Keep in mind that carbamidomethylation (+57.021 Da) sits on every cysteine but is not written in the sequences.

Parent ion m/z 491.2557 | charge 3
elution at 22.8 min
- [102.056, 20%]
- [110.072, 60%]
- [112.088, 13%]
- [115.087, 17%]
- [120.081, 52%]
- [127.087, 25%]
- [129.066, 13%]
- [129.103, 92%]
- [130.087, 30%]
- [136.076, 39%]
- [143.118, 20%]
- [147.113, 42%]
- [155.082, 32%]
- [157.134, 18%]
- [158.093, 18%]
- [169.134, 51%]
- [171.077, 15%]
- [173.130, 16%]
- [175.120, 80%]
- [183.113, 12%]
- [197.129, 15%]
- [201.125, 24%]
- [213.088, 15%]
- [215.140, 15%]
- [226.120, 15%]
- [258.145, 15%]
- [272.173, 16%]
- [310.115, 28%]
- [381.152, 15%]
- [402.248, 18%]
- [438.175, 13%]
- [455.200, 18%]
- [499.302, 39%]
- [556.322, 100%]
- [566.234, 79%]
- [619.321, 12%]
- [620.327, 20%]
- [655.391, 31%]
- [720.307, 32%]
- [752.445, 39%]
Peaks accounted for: 175.120 y1 +R | 402.248 y4 +AGV | 499.302 y5 +P | 556.322 y6 +G | 655.391 y7 +V | 752.445 y8 +P | 310.115 b3 +DGH | 381.152 b4 +A | 438.175 b5 +G | 566.234 b6 +Q | 720.307 b8 +PG | 158.093 y1-NH3 | 127.087 int PG-CO | 129.066 int AG | 155.082 int PG | 169.134 int PV-CO | 197.129 int PV | 226.120 int QP | 110.072 Imm-H | 112.088 Imm-R-NH3
Match: DGHAGQPGPVGPAGVR [confident]
Modified residues: none
Monoisotopic mass: 1470.7328 Da
Precursor neutral mass: 1470.745 Da

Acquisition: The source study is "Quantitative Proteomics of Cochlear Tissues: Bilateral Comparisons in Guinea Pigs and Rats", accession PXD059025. The study's record names Rattus norvegicus and Cavia porcellus. Experimental condition: run type: fraction series; material: cochlea (whole tissue); health: healthy; extract: SDS-PAGE in-gel trypsin digest; fraction: gel slice 2. For digestion, trypsin was used. The instrument was Q Exactive, and the fragmentation method was HCD.